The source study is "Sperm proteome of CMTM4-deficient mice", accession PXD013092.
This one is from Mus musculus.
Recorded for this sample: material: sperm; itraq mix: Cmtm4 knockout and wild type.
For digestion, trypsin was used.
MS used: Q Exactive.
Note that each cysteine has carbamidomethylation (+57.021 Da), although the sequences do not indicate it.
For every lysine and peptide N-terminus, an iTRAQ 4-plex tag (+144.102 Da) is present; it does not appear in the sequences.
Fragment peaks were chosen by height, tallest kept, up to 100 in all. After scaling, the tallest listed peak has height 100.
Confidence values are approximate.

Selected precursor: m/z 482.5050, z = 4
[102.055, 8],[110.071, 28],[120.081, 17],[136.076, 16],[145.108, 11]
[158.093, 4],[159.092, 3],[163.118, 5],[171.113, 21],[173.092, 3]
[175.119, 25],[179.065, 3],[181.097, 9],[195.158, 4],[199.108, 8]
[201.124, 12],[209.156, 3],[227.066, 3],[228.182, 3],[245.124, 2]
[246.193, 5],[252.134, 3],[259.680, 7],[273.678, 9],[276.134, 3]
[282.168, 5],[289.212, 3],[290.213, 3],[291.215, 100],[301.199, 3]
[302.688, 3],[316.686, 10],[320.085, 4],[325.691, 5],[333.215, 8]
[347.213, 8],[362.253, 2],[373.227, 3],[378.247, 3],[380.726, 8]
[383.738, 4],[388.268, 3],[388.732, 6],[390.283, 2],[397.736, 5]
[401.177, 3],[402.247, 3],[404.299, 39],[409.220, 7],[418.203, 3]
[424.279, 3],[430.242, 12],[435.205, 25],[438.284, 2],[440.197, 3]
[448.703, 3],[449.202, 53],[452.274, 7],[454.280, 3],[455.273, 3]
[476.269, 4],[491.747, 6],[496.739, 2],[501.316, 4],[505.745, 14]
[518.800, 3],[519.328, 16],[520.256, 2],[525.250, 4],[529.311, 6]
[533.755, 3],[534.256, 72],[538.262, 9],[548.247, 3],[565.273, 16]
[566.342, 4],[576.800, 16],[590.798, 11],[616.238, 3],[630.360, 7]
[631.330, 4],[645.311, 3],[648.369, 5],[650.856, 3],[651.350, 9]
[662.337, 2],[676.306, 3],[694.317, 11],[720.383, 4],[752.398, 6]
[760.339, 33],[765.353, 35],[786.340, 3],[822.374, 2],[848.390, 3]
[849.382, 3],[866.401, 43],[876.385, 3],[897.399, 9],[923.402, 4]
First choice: HFSEDHLGIVEDIK
Match probability: 90%
Runners-up: none
Elemental formula: C81[13C]6H135N21[15N]2O26; Monoisotopic mass: 1926.0091 Da; Cleavages seen: 11 of 13; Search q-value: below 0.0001; Observed mass: 1925.991 Da
Assigned peaks:
- y1, 291.215
- b8 2+, 534.256
- b6 2+, 449.202
- y2, 404.299
- b5, 760.339
- imm(H), 110.071
- internal LG, 171.113
- imm(F), 120.081
- y3, 519.328
- b7 2+, 505.745
- whole tag, 145.108
- b9 2+, 590.798
- b6, 897.399
- imm(E), 102.055
- y4-H2O, 630.360
- y4, 648.369
- b1, 282.168
- b8-H2O 2+, 525.250
- y3-H2O, 501.316
- b6-H2O 2+, 440.197
- b4, 645.311
- b7-H2O 2+, 496.739